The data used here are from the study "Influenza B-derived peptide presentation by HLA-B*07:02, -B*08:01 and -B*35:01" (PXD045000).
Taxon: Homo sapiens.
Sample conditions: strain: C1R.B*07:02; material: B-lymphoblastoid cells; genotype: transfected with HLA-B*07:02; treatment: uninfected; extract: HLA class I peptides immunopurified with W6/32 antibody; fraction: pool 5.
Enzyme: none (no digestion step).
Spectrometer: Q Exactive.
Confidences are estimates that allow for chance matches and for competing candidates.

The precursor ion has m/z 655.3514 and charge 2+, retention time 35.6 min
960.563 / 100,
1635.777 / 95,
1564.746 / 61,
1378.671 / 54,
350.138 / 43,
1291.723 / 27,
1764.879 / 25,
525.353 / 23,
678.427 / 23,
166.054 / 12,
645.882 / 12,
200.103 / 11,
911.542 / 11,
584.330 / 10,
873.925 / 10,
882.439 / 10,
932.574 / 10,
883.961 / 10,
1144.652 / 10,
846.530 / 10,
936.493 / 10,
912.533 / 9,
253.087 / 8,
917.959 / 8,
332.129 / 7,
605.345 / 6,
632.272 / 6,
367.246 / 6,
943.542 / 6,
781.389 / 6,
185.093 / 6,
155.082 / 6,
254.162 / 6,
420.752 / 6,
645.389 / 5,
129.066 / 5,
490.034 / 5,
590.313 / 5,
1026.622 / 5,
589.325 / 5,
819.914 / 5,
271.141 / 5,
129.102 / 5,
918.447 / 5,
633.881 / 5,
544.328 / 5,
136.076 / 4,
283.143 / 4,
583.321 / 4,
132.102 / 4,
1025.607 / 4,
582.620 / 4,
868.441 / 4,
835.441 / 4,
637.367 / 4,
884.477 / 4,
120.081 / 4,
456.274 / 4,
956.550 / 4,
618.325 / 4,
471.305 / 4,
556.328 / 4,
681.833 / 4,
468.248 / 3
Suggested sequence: RPIPLTPANPSM[Oxidation], secure
Mods: oxidation on M12
Chemical formula: C57H96N16O17S
Theoretical neutral mass: 1308.6860 Da
Error: +1.7 ppm
Cleavages seen: 7 of 11
Species: Homo sapiens
Observed mass: 1308.688 Da
Order not shown by the fragments: R1-P2, P4-T6, P7-A8
Ion assignments:
ion	m/z
y1	166.054
y2	253.087
b2	254.162
int PAN	283.143
y3-18	332.129
y3	350.138
b3	367.246
y6	632.272
b6	678.427
b8	846.530
a9	932.574
b9-17	943.542
b9	960.563
b11	1144.652